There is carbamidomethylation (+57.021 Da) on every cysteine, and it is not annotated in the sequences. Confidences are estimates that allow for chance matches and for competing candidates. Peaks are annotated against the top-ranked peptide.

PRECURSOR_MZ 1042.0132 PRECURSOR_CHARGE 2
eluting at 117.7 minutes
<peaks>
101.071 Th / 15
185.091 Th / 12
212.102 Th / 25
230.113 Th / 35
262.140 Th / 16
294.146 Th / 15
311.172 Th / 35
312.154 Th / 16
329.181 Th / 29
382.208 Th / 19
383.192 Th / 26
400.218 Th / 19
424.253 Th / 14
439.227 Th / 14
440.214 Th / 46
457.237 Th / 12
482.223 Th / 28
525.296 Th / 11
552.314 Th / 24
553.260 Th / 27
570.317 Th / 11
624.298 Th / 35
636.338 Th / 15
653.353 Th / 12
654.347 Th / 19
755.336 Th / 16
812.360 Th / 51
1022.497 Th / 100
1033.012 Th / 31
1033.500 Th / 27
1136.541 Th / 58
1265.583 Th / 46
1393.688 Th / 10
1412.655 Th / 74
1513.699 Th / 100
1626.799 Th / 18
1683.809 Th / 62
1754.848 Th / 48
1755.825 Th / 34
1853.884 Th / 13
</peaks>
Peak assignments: [(262.140, "y2+"), (482.223, "y4+"), (553.260, "y5+"), (624.298, "y6+"), (755.336, "y7+"), (812.360, "y8+"), (1022.497, "y10+"), (1136.541, "y11+"), (1265.583, "y12+"), (1412.655, "y13+"), (1513.699, "y14+"), (1626.799, "y15+"), (1683.809, "y16+"), (1754.848, "y17+"), (1853.884, "y18+"), (230.113, "b2+"), (329.181, "b3+"), (400.218, "b4+"), (457.237, "b5+"), (570.317, "b6+"), (212.102, "b2-H2O+"), (311.172, "b3-H2O+"), (312.154, "b3-NH3+"), (382.208, "b4-H2O+"), (383.192, "b4-NH3+"), (439.227, "b5-H2O+"), (440.214, "b5-NH3+"), (552.314, "b6-H2O+"), (653.353, "b7-H2O+"), (654.347, "b7-NH3+"), (101.071, "a1+"), (1033.012, "p-H2O++"), (1033.500, "p-NH3++")]
Sequence: QTVAGLTFENPLGMAAGYDK (confidence 0.99)
PTMs: none | Formula: C92H143N23O30S | Theoretical neutral mass: 2082.0092 Da | Intensity explained: 91% | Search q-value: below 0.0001

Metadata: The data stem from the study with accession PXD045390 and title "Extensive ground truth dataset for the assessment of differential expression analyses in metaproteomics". Enzyme used for proteolysis: trypsin. Tandem mass spectra were obtained on Orbitrap Exploris 480 by means of HCD fragmentation.